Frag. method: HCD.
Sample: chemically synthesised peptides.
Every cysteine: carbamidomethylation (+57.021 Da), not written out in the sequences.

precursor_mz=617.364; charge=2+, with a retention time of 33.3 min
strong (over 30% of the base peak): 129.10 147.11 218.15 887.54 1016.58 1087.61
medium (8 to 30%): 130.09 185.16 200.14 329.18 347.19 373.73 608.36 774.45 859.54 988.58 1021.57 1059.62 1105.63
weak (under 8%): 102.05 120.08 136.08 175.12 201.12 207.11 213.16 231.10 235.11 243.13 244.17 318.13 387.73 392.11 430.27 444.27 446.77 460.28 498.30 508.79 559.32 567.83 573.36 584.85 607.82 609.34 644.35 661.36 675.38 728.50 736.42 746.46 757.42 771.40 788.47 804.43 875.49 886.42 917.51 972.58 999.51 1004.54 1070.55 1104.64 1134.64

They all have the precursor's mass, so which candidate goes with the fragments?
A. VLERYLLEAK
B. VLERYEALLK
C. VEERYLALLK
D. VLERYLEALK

A fits best. Compare the matched b and y ions: 20 for A, 11 for B, 4 for C and 14 for D.

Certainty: confident
Labelled peaks:
102.05	immonium E
129.10	y1-H2O
130.09	y1-NH3
136.08	immonium Y
147.11	y1
185.16	a2
200.14	y2-H2O
201.12	y2-NH3
213.16	b2
218.15	y2
243.13	int(LE)
329.18	y3-H2O
347.19	y3
387.73	b6^2+
444.27	b7^2+
446.77	y7^2+
460.28	y4
498.30	b4
508.79	b8^2+
559.32	y9-NH3^2+
567.83	y9^2+
573.36	y5
608.36	precursor-H2O^2+
661.36	b5
736.42	y6
757.42	b6-NH3
774.45	b6
859.54	a7
875.49	y7-NH3
887.54	b7
988.58	a8
1004.54	y8-NH3
1016.58	b8
1021.57	y8
1059.62	a9
1087.61	b9
1134.64	y9